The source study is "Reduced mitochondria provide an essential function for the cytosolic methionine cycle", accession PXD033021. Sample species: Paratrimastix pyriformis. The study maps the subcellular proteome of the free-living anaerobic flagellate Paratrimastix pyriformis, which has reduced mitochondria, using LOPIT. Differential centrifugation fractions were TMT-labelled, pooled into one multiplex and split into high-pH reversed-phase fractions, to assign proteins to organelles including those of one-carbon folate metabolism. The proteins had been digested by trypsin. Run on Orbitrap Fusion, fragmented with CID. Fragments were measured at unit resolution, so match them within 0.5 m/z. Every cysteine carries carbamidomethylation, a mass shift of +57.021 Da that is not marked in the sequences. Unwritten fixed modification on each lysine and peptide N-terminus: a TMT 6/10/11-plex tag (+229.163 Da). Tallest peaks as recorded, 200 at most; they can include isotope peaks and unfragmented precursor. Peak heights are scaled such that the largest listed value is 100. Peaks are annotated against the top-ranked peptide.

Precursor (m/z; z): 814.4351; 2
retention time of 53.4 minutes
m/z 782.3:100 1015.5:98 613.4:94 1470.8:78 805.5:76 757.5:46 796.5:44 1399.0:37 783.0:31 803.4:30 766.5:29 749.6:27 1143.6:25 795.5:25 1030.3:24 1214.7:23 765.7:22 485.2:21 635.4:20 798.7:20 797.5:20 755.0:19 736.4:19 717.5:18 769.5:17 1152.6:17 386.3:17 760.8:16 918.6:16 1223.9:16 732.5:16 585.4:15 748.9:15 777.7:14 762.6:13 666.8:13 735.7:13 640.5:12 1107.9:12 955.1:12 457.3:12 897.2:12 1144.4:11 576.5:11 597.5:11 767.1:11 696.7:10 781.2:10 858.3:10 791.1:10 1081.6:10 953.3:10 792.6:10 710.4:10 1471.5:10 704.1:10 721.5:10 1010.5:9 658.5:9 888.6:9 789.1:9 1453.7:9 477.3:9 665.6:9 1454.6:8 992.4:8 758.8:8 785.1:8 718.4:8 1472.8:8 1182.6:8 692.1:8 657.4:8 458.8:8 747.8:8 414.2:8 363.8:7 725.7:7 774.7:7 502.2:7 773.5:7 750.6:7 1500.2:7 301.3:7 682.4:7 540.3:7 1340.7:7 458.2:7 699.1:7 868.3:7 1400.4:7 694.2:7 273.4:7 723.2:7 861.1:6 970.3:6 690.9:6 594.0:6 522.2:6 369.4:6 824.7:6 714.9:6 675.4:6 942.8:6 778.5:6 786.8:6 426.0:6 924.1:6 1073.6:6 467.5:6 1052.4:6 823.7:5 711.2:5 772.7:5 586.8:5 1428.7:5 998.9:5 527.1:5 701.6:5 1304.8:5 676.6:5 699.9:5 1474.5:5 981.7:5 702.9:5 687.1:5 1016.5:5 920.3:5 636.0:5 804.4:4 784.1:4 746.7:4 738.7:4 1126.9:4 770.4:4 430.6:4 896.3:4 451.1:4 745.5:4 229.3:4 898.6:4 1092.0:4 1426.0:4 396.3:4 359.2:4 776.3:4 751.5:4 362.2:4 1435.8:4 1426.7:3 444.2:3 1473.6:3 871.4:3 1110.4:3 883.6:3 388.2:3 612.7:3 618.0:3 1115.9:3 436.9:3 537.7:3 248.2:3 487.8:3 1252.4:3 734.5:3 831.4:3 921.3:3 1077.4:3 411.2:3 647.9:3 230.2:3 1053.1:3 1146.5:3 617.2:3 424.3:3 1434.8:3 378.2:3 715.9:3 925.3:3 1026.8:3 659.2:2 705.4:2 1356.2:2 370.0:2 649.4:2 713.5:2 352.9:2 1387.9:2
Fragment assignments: 675.4 [y7] | 732.5 [y8 +G] | 831.4 [y9 +V] | 918.6 [y10 +S] | 1015.5 [y11 +P] | 1143.6 [y12 +Q] | 1214.7 [y13 +A] | 485.2 [b3 +PSA] | 613.4 [b4 +Q] | 710.4 [b5 +P] | 797.5 [b6 +S] | 1010.5 [b9 +VGG] | 1081.6 [b10 +A] | 1152.6 [b11 +A] | 1453.7 [b14 +ATE] | 388.2 [y3-17] | 657.4 [y7-18] | 396.3 [b2-18] | 1435.8 [b14-18] | 386.3 [a2] | 457.3 [a3] | 585.4 [a4] | 682.4 [a5] | 769.5 [a6] | 805.5 [precursor-18^2] | 711.2 [b5 isotope] | 1016.5 [y11 isotope] | 1454.6 [b14 isotope]
Candidate: PSAQPSVGGAAATER (99%)
Elemental formula: C65[13C]4H115N20[15N]O24 | Calculated monoisotopic mass: 1626.8528 Da | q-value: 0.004 | Source protein: non-specific serine/threonine protein kinase (PAPYR_1047, A0ABQ8UTG0)